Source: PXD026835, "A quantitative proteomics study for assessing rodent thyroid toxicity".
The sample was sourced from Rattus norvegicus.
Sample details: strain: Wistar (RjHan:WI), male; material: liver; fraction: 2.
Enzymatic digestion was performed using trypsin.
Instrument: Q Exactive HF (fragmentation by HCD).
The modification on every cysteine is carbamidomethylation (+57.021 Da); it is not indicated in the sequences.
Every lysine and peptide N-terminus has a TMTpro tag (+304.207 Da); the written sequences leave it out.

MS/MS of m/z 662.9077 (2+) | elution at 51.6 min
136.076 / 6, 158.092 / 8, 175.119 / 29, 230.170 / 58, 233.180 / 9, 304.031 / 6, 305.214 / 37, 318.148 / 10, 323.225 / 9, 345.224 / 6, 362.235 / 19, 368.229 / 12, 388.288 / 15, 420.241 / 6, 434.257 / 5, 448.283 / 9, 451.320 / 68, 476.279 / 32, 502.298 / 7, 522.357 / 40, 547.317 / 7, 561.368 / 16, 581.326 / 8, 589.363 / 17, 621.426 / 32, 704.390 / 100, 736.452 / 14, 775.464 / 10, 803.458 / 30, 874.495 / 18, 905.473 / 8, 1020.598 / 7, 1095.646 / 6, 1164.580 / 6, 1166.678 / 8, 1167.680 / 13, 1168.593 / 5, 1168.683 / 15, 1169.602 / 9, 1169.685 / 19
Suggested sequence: GNLDVAK, 99%
Modified residues: only the fixed ones
Calculated monoisotopic mass: 1323.8007 Da
Mass error: +0.1 ppm
Matched intensity: 60%
Cleavages seen: 6 of 6
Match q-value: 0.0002
Measured neutral mass: 1323.801 Da
Order not fixed by the main ion series: none
Matched peaks: whole tag at 305.21, b1 at 362.24, a2 at 448.28, y1 at 451.32, b2 at 476.28, y2 at 522.36, a3 at 561.37, b3 at 589.36, y3 at 621.43, b4 at 704.39, y4 at 736.45, a5 at 775.46, b5 at 803.46, b6 at 874.50